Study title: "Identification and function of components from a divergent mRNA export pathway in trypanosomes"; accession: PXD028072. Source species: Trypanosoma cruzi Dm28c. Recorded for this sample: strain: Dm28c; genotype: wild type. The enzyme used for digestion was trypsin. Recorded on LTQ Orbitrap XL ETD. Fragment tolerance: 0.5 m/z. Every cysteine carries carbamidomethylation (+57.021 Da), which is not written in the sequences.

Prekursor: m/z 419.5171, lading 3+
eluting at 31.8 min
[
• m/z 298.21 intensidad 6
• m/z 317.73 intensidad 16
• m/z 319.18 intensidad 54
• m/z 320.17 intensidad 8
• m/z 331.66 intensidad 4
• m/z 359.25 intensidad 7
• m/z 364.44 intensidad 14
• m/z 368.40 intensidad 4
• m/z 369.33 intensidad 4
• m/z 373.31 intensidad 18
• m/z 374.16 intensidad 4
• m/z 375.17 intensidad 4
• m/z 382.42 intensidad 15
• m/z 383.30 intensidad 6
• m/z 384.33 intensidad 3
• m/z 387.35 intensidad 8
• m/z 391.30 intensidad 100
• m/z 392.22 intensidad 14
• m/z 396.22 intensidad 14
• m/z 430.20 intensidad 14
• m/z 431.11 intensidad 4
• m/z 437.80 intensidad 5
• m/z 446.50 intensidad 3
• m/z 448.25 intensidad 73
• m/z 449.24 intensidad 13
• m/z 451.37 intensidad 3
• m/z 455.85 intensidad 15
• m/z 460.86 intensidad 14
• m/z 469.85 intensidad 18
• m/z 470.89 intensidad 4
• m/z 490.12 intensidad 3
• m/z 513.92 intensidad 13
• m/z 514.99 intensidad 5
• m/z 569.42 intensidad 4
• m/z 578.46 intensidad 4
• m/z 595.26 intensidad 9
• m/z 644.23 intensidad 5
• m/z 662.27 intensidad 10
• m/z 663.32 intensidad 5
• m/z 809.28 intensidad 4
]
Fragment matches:
- y(3), 319.18
- y(4), 448.25
- y(5), 595.26
- y(5)++, 298.21
- y(8)++, 513.92
- b(5), 662.27
- b(5)++, 331.66
- b(6), 809.28
- b(7)++, 469.85
- y(4)-H2O, 430.20
- b(5)-H2O, 644.23
- b(6)-H2O++, 396.22
- b(7)-H2O++, 460.86
- y(4)-H2O M+1, 431.11
- y(4) M+1, 449.24
- b(5) M+1, 663.32
Candidate sequences:
* TEHM(ox)FFEGSR	confident, 99%
Calculated monoisotopic mass: 1255.5292 Da
Precursor error: +0.2 ppm
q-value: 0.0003
From protein: pyruvate, phosphate dikinase (TCDM_00696, V5BBD4)
Observed mass: 1255.529 Da
Order not fixed by the main ion series: T1-E2, H3-F5, G8-R10